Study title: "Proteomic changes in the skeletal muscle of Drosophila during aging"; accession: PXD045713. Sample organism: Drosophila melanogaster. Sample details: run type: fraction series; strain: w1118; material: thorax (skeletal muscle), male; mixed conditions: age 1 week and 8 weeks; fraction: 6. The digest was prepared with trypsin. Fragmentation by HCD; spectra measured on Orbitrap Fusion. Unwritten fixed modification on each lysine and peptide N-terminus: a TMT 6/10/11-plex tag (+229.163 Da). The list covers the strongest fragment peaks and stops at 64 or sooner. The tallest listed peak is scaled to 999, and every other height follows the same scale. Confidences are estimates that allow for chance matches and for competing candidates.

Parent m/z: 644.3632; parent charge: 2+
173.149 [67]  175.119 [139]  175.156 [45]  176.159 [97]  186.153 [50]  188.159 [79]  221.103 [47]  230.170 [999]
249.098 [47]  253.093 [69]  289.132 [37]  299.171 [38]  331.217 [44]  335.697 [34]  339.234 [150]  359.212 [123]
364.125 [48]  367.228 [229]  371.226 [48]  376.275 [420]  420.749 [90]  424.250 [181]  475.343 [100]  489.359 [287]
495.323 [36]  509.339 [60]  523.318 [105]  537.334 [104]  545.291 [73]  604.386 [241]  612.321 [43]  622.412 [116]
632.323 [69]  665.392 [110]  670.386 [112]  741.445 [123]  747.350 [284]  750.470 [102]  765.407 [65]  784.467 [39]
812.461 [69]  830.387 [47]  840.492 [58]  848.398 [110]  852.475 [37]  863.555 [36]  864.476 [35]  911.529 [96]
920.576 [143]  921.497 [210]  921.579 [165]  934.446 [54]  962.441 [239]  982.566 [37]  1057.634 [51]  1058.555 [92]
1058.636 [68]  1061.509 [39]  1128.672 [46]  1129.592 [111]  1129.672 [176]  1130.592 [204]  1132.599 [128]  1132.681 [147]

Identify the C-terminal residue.
Arginine [R].

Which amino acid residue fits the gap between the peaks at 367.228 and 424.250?
gap=57.022; residue=glycine (G); residue mass=57.021

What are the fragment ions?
{"y1 +R": 175.12, "y7": 765.41, "y8 +V": 864.48, "y9 +G": 921.50, "b1 +H": 367.23, "b2 +G": 424.25, "b3 +V": 523.32, "b4 +F": 670.39, "b6 +IG": 840.49, "b6^2+": 420.75, "b7 +A": 911.53, "b8 +A": 982.57, "y2-NH3": 289.13, "a1": 339.23, "a3": 495.32, "whole tag": 230.17}

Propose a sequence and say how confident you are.
HGVFIGAAMR (99%)
Looks chimeric with: HGIQFVK, 2+, precursor 643.90. Ions: y1 376.28, y2 475.34, b3 537.33, y3 622.41, b4 665.39, y4 750.47, b5 812.46, y5 863.56, y6 920.58